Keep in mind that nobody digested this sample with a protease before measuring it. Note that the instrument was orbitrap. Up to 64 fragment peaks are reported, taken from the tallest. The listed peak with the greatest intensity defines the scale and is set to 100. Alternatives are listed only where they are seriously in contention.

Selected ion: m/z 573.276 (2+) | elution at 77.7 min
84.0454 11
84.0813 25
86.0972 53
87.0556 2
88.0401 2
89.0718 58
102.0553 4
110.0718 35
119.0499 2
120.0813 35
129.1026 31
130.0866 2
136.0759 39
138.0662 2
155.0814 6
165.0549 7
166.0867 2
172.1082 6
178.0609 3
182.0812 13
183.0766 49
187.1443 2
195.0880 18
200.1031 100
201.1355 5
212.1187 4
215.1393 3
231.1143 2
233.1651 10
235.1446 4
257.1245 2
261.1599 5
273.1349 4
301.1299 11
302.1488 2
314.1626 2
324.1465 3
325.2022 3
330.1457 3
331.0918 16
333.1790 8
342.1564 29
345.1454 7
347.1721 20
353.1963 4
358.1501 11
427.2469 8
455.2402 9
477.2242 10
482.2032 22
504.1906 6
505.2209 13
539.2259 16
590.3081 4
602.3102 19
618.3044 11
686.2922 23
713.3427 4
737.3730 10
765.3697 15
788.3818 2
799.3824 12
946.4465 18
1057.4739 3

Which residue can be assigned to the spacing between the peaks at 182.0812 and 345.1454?
Observed difference: 163.0642. Matching residue: tyrosine (Y). Residue mass: 163.0633.

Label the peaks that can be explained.
| m/z | ion |
|---|---|
| 182.08 | y1 +Y |
| 345.15 | y2 +Y |
| 482.20 | y3 +H |
| 539.23 | y4 +G |
| 686.29 | y5 +F |
| 799.38 | y6 +L |
| 946.45 | y7 +F |
| 200.10 | b2 +AQ |
| 347.17 | b3 +F |
| 1057.47 | y8-NH3 |
| 183.08 | b2-NH3 |
| 330.15 | b3-NH3 |
| 172.11 | a2 |
| 195.09 | int(GH) |
| 233.17 | int(FL-CO) |
| 261.16 | int(FL) |
| 273.13 | int(HY-CO) |
| 301.13 | int(HY) |
| 342.16 | int(FGH) |
| 358.15 | int(GHY) |
| 455.24 | int(LFGH) |
| 505.22 | int(FGHY) |
| 84.05 | Q-NH3 immonium |
| 86.10 | L/I immonium |
| 110.07 | H immonium |
| 120.08 | F immonium |
| 136.08 | Y immonium |

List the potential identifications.
AQFLFGHYY
How sure: very high

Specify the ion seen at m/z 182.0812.
At m/z 182.0812: y1, corresponding to the last residue (Y), charge 1+.

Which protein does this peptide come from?
Two pore channel protein 2 (TPCN2, Q8NHX9), residues 425 to 433.

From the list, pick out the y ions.
y1, y2, y3, y4, y5, y6 and y7.

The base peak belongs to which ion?
m/z 200.1031 is due to b2, that is, the first 2 residues (AQ), charge 1+.